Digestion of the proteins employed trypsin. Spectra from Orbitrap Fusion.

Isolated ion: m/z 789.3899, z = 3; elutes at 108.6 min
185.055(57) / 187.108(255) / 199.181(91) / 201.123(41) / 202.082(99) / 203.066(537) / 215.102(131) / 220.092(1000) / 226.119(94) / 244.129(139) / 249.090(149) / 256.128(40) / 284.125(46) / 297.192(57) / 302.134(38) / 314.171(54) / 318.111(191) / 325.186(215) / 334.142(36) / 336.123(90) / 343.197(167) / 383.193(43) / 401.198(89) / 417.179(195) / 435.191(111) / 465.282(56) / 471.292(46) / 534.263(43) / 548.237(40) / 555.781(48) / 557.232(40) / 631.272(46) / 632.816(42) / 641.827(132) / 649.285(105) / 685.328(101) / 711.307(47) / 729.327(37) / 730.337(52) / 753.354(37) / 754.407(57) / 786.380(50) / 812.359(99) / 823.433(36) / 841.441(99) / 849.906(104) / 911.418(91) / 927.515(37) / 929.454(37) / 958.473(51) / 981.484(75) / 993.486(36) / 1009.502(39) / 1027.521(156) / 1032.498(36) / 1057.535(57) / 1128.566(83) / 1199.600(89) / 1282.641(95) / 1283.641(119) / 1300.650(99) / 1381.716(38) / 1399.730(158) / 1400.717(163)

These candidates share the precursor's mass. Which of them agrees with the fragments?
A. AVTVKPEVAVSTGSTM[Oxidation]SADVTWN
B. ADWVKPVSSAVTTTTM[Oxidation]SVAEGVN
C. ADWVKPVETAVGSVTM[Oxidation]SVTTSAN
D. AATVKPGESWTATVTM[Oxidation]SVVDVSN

(D)

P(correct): 99%
Annotated peaks: int. SV = 187.108, int. TV = 201.123, y2-H2O = 202.082, y2-NH3 = 203.066, int. VD = 215.102, y2 = 220.092, b3-H2O = 226.119, b3 = 244.129, int. TM[Oxidation] = 249.090, int. PGE = 284.125, y3-NH3 = 302.134, int. VVD = 314.171, int. TM[Oxidation]S-H2O = 318.111, b4-H2O = 325.186, int. M[Oxidation]SV = 334.142, int. TM[Oxidation]S = 336.123, b4 = 343.197, int. VTM[Oxidation]S = 435.191, b5 = 471.292, b11-H2O(2+) = 555.781, int. PGESW = 557.232, b13-H2O(2+) = 641.827, b8 = 754.407, b9-H2O = 823.433, b9 = 841.441, b19-NH3(2+) = 958.473, b10-H2O = 1009.502, b10 = 1027.521, b11 = 1128.566, b12 = 1199.600, b13-H2O = 1282.641, b13-H2O+i = 1283.641, b13 = 1300.650, b14-H2O = 1381.716, b14 = 1399.730